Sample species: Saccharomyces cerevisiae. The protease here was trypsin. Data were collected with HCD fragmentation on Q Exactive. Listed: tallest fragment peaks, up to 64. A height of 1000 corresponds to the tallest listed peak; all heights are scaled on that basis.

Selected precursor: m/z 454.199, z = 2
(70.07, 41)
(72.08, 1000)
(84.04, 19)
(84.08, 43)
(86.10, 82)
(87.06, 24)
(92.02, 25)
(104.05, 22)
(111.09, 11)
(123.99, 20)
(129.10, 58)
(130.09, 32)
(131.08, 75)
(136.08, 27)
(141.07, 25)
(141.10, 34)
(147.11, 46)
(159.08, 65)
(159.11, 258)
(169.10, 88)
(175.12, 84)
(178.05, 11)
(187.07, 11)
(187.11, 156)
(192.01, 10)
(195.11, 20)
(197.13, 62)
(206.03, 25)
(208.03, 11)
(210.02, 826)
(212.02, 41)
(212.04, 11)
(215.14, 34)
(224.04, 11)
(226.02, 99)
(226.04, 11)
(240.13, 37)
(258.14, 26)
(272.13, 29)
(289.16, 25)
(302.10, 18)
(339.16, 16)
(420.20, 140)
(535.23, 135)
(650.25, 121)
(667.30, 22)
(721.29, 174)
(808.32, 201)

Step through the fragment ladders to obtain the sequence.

The precursor, m/z 454.199 with charge state 2+, has neutral mass 906.383 Da.

y ladder, starting at 19.018 for water plus a proton, read from the C-terminus:
y1 175.12: +156.10 = R
y2 289.16: +114.04 = N
y3 420.20: +131.04 = M
y4 535.23: +115.03 = D
y5 650.25: +115.02 = D
y6 721.29: +71.04 = A
y7 808.32: +87.03 = S
Subtracting the last y ion from MH+: 99.07 = V

b ladder (N-terminus first), start = proton (1.007):
b2 187.11: +186.10 = tentatively S + V, order unknown
b3 258.14: +71.03 = A

The matched peptide is VSADDMNR, calculated mass 906.387 Da.

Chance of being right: 99%
Identified fragments: imm. V 72.08, imm. N 87.06, imm. M 104.05, internal-SA-28 131.08, internal-SA-18 141.07, internal-SA 159.08, a2 159.11, b2-18 169.10, y1 175.12, internal-AD 187.07, b2 187.11, b3-18 240.13, b3 258.14, y2-17 272.13, y2 289.16, internal-ADD 302.10, y3 420.20, y4 535.23, y5 650.25, y6 721.29, y7 808.32